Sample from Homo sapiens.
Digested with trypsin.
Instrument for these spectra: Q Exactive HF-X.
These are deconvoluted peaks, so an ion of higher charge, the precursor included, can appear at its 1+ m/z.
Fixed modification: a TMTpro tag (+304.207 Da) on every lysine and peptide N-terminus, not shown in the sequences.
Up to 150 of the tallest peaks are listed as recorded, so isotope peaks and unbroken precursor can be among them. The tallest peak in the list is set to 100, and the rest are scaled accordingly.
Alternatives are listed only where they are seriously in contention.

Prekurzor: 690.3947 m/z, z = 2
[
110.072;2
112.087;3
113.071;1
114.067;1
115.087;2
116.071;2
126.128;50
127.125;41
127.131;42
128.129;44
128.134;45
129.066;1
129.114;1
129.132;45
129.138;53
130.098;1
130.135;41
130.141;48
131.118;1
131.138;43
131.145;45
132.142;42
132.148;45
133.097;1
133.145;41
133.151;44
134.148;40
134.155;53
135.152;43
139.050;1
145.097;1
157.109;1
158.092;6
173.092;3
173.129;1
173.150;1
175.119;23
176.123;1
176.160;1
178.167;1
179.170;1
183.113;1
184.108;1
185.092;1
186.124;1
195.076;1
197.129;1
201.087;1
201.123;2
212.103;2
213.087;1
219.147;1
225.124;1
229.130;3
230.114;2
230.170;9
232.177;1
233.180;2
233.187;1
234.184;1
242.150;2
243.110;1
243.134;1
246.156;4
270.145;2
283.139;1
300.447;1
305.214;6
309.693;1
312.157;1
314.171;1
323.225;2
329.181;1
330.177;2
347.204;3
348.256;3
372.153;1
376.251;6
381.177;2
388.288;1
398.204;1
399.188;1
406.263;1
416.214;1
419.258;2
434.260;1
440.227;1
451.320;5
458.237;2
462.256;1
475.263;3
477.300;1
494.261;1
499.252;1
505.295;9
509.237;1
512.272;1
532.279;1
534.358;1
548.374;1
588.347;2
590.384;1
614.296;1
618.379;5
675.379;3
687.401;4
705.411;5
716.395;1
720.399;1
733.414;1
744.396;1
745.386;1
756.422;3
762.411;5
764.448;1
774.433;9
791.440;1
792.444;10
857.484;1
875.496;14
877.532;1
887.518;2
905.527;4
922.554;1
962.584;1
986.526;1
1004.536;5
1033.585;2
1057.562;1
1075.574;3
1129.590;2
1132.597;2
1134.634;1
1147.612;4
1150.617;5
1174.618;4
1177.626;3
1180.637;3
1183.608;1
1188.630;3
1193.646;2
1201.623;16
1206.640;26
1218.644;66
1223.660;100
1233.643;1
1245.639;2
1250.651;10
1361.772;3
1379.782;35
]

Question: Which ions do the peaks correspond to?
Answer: 175.119: y1 +R, 246.156: y2 +A, 347.204: y3 +T, 475.263: y4 +Q, 588.347: y5 +L, 675.379: y6 +S, 762.411: y7 +S, 875.496: y8 +L, 1004.536: y9 +E, 376.251: b1 +A, 505.295: b2 +E, 618.379: b3 +L, 705.411: b4 +S, 792.444: b5 +S, 905.527: b6 +L, 1033.585: b7 +Q, 1134.634: b8 +T, 157.109: y1-H2O, 158.092: y1-NH3, 229.130: y2-NH3, 330.177: y3-NH3, 458.237: y4-NH3, 744.396: y7-H2O, 745.386: y7-NH3, 857.484: y8-H2O, 986.526: y9-H2O, 494.261: y9-NH3 2+, 687.401: b4-H2O, 774.433: b5-H2O, 887.518: b6-H2O, 348.256: a1, 477.300: a2, 590.384: a3, 764.448: a5, 877.532: a6, 1379.782: precursor, 329.181: SLQ internal, 416.214: SSLQ internal, 112.087: R-NH3 immonium, 129.114: R immonium, 305.214: whole tag, 126.128: reporter ion, 127.125: reporter ion, 127.131: reporter ion, 128.129: reporter ion, 128.134: reporter ion, 129.132: reporter ion, 129.138: reporter ion, 130.135: reporter ion, 130.141: reporter ion, 131.138: reporter ion, 131.145: reporter ion, 132.142: reporter ion, 132.148: reporter ion, 133.145: reporter ion, 133.151: reporter ion, 134.148: reporter ion, 134.155: reporter ion, 135.152: reporter ion, 176.123: y1 13C

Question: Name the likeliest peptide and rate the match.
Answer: AELSSLQTAR
Estimated confidence: 0.99

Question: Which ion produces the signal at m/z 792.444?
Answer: Ion b5 is the peak at m/z 792.444: the first 5 residues (AELSS), charge 1+.

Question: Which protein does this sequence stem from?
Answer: Myosin-14 (MYH14, Q7Z406), residues 1255 to 1264.

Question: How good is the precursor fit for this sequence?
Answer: Expected m/z 690.3943; deviation +0.6 ppm.

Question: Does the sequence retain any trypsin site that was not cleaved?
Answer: It has none.